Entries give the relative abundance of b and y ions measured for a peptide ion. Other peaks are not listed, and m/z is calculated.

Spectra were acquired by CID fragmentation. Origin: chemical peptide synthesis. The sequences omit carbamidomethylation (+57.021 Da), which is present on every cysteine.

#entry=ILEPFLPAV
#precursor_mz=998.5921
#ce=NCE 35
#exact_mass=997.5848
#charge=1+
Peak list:
286.176(2) y3+
356.218(2) b3+
399.260(2) y4+
453.271(1) b4+
546.329(1) y5+
600.339(14) b5+
643.381(27) y6+
713.423(100) b6+
772.424(6) y7+
810.476(2) b7+
881.513(9) b8+
885.508(1) y8+

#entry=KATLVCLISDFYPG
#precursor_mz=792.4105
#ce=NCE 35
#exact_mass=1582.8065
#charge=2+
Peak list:
301.187(1) b3+
336.155(5) y3+
414.271(2) b4+
450.273(1) b8++
483.224(1) y4+
493.789(1) b9++
513.340(14) b5+
551.302(1) b10++
598.251(1) y5+
624.836(5) b11++
673.370(2) b6+
685.283(7) y6+
706.368(21) b12++
754.895(8) b13++
786.454(1) b7+
899.538(22) b8+
911.451(1) y8+
986.570(3) b9+
1071.482(5) y9+
1101.597(3) b10+
1170.550(1) y10+
1248.666(15) b11+
1283.634(1) y11+
1384.682(1) y12+
1411.729(100) b12+

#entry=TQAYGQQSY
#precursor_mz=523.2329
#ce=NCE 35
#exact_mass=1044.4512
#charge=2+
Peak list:
182.081(53) y1+
230.114(36) b2+
269.113(70) y2+
301.151(66) b3+
397.172(83) y3+
464.214(94) b4+
521.235(1) b5+
582.252(90) y5+
649.294(95) b6+
745.315(77) y6+
777.353(94) b7+
816.352(8) y7+
864.385(100) b8+
944.411(1) y8+

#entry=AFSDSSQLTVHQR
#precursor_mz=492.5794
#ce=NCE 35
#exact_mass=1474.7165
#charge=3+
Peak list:
152.092(1) y2++
175.119(1) y1+
219.113(9) b2+
270.156(1) y4++
303.178(1) y2+
306.145(1) b3+
320.680(1) y5++
377.222(1) y6++
421.172(1) b4+
440.236(1) y3+
441.251(1) y7++
484.767(2) y8++
508.204(1) b5+
528.283(3) y9++
539.305(1) y4+
585.797(4) y10++
595.236(1) b6+
629.313(100) y11++
640.353(1) y5+
651.310(1) b12++
702.847(2) y12++
723.294(1) b7+
753.437(1) y6+
836.378(1) b8+
881.495(1) y7+
937.426(1) b9+
1036.495(1) b10+
1055.559(1) y9+

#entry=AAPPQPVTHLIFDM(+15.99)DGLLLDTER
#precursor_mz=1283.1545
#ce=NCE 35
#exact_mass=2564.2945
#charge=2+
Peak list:
405.209(5) y3+
465.246(1) b5+
520.236(3) y4+
633.320(3) y5+
647.303(1) y11++
661.367(2) b7+
694.372(1) b13++
720.837(1) y12++
746.404(3) y6+
762.414(2) b8+
777.379(1) y13++
833.921(1) y14++
859.488(2) y7+
899.473(6) b9+
902.451(2) y15++
910.456(1) b17++
916.510(30) y8+
952.975(1) y16++
1002.509(1) y17++
1012.557(7) b10+
1023.540(1) b19++
1031.537(4) y9+
1051.035(8) y18++
1081.054(1) b20++
1125.641(9) b11+
1131.577(4) b21++
1163.591(2) y20++
1178.572(22) y10+
1196.099(2) b22++
1212.117(100) y21++
1247.636(5) y22++
1272.710(3) b12+
1293.599(3) y11+
1387.737(19) b13+
1440.667(9) y12+
1534.772(2) b14+
1553.752(11) y13+
1649.799(12) b15+
1666.836(7) y14+
1706.821(1) b16+
1803.895(7) y15+
1819.905(1) b17+
1904.942(4) y16+
1932.989(2) b18+

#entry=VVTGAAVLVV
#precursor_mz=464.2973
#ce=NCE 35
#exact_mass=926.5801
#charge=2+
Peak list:
199.144(3) b2+
217.155(4) y2+
300.192(1) b3+
330.239(7) y3+
428.250(6) b5+
429.307(5) y4+
499.287(6) b6+
500.344(7) y5+
571.381(14) y6+
598.356(15) b7+
628.403(1) y7+
711.440(10) b8+
729.451(2) y8+
810.508(100) b9+
828.519(1) y9+

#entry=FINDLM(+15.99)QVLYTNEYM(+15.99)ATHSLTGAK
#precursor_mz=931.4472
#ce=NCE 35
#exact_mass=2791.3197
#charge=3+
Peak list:
261.160(1) b2+
357.201(2) y7++
375.203(5) b3+
376.219(3) y4+
443.243(1) y9++
489.303(1) y5+
490.230(10) b4+
576.335(5) y6+
603.314(7) b5+
713.394(6) y7+
719.835(8) y13++
750.349(7) b6+
770.359(13) y14++
814.442(3) y8+
851.891(43) y15++
878.408(13) b7+
908.433(73) y16++
957.967(28) y17++
977.476(8) b8+
1021.996(48) y18++
1032.514(4) y10+
1090.560(7) b9+
1095.514(100) y19++
1109.003(2) b18++
1152.056(34) y20++
1152.519(34) b19++
1195.578(5) y11+
1209.061(2) b20++
1209.569(53) y21++
1253.623(5) b10+
1259.585(6) b21++
1288.096(4) b22++
1323.133(4) y23++
1323.614(5) b23++
1324.620(1) y12+
1354.671(2) b11+
1438.663(1) y13+
1468.714(1) b12+
1539.711(2) y14+
1597.757(1) b13+
1702.774(1) y15+
1815.858(1) y16+

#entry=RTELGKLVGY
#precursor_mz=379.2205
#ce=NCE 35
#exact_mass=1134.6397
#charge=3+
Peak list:
182.081(29) y1+
194.103(1) b3++
239.103(16) y2+
250.645(2) b4++
258.156(1) b2+
279.156(2) b5++
290.179(1) y5++
318.689(7) y6++
338.171(3) y3+
343.203(3) b6++
375.231(1) y7++
387.199(14) b3+
399.745(2) b7++
439.753(1) y8++
449.279(52) b8++
451.255(2) y4+
477.790(100) b9++
490.277(1) y9++
500.283(7) b4+
557.304(2) b5+
579.350(2) y5+
636.372(11) y6+
685.399(1) b6+
749.456(1) y7+

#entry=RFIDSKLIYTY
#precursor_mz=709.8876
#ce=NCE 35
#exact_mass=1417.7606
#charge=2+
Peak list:
283.129(15) y2+
304.177(2) b2+
310.164(1) b5++
374.211(1) b6++
417.261(13) b3+
430.753(7) b7++
444.247(1) y7++
446.192(19) y3+
487.295(8) b8++
501.761(4) y8++
532.288(91) b4+
558.303(1) y9++
559.276(2) y4+
568.827(26) b9++
619.320(56) b5+
619.351(56) b10++
631.837(1) y10++
672.360(3) y5+
747.415(23) b6+
800.455(2) y6+
860.499(28) b7+
887.487(36) y7+
973.583(100) b8+
1002.514(1) y8+
1115.598(1) y9+
1136.646(21) b9+
1237.694(2) b10+
1262.667(1) y10+

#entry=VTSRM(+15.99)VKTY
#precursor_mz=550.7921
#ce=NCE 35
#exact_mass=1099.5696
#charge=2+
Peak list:
182.081(8) y1+
201.123(2) b2+
283.129(34) y2+
345.684(1) b6++
407.218(1) y6++
409.731(22) b7++
411.224(11) y3+
444.257(1) b4+
450.734(22) y7++
460.255(100) b8++
501.258(10) y8++
510.292(26) y4+
591.292(5) b5+
657.328(1) y5+
690.360(27) b6+
813.429(1) y6+
818.455(67) b7+
900.461(5) y7+
919.503(1) b8+
1001.508(1) y8+

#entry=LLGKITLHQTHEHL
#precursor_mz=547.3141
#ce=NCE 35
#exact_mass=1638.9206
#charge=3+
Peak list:
199.605(9) y3++
227.175(5) b2+
263.192(1) b5++
268.135(1) y4++
269.161(4) y2+
284.197(2) b3+
370.257(1) b7++
382.688(3) y6++
398.203(3) y3+
412.292(16) b4+
438.787(7) b8++
451.217(8) y7++
502.816(11) b9++
507.759(4) y8++
535.262(36) y4+
553.340(2) b10++
558.283(4) y9++
614.825(14) y10++
621.870(3) b11++
626.424(2) b6+
636.310(7) y5+
678.873(6) y11++
686.391(37) b12++
707.383(100) y12++
739.508(13) b7+
754.920(22) b13++
763.926(27) y13++
764.369(27) y6+
876.567(3) b8+
901.427(2) y7+
1004.625(1) b9+
1014.512(1) y8+
1105.673(1) b10+
1115.559(1) y9+
1228.643(1) y10+
1356.738(1) y11+

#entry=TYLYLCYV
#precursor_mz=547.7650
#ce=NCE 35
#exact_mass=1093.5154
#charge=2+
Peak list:
265.118(9) b2+
281.150(44) y2+
378.202(17) b3+
441.180(100) y3+
541.266(48) b4+
554.264(15) y4+
654.350(87) b5+
717.328(19) y5+
814.380(65) b6+
830.412(4) y6+
977.444(49) b7+

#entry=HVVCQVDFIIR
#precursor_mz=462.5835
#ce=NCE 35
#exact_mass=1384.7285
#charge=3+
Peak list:
175.119(3) y1+
201.147(1) y3++
237.135(1) b2+
248.620(3) b4++
274.681(5) y4++
288.203(11) y2+
312.650(24) b5++
332.195(10) y5++
336.203(4) b3+
362.184(100) b6++
381.729(7) y6++
401.287(14) y3+
419.697(18) b7++
445.758(3) y7++
493.232(8) b8++
496.234(5) b4+
525.774(1) y8++
548.355(21) y4+
549.774(11) b9++
575.308(1) y9++
606.316(6) b10++
624.292(34) b5+
663.382(88) y5+
723.361(5) b6+
762.451(9) y6+
838.388(5) b7+
890.509(1) y7+
985.456(1) b8+
1098.540(1) b9+